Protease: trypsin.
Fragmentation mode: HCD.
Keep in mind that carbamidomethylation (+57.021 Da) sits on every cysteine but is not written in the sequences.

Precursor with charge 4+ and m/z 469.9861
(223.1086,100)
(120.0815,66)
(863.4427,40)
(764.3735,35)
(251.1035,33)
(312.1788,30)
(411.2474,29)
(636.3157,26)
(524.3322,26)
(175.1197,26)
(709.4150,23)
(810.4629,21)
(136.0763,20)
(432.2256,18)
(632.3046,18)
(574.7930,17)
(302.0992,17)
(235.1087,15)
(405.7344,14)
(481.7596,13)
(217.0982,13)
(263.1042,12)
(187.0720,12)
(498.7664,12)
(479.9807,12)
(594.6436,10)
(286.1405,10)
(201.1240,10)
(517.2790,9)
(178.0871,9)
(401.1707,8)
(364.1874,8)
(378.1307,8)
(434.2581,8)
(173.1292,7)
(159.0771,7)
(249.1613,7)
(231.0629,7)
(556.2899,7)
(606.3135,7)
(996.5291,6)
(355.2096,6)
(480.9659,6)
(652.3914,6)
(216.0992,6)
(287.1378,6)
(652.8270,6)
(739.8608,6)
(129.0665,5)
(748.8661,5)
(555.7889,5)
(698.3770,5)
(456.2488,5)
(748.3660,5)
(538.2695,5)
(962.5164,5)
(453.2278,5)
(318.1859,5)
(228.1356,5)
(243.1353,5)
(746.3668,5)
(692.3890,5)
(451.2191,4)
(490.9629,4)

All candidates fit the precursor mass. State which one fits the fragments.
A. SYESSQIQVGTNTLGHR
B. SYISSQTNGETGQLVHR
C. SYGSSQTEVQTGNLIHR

The peptide is SYISSQTNGETGQLVHR (B). Matched b and y ions by option: 3 for A, 16 for B and 9 for C.

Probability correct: 99%
Peak assignments:
| m/z | ion |
|---|---|
| 136.0763 | Imm-Y |
| 159.0771 | int TG |
| 173.1292 | int IS-CO |
| 175.1197 | y1 |
| 187.0720 | int GE |
| 201.1240 | int IS |
| 216.0992 | int SQ |
| 223.1086 | a2 |
| 251.1035 | b2 |
| 287.1378 | int TGQ |
| 312.1788 | y2 |
| 318.1859 | y5-NH3++ |
| 355.2096 | y6++ |
| 364.1874 | b3 |
| 405.7344 | y7++ |
| 411.2474 | y3 |
| 451.2191 | b4 |
| 498.7664 | y9++ |
| 524.3322 | y4 |
| 555.7889 | y10++ |
| 556.2899 | y10++ 13C |
| 606.3135 | y11++ |
| 652.3914 | y5 |
| 692.3890 | y6-NH3 |
| 709.4150 | y6 |
| 748.3660 | y14-H2O++ |
| 748.8661 | y14-NH3++ |
| 810.4629 | y7 |
| 996.5291 | y9 |